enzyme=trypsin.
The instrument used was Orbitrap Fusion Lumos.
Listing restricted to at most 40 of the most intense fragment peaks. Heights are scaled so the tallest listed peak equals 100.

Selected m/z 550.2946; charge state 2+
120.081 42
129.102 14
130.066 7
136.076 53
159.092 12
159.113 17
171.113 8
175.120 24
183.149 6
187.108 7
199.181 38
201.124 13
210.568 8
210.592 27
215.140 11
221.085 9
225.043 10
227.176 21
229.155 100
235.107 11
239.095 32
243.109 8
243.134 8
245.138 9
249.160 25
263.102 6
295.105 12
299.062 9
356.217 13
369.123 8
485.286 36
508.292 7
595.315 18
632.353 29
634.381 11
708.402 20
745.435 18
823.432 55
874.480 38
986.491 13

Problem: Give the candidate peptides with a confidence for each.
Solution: LYDLSSFVR
ID confidence: 99%

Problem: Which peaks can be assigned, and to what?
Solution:
| m/z | ion |
|---|---|
| 175.120 | y1 |
| 508.292 | y4 |
| 595.315 | y5 |
| 708.402 | y6 |
| 823.432 | y7 |
| 986.491 | y8 |
| 249.160 | a2 |
| 120.081 | imm(F) |
| 136.076 | imm(Y) |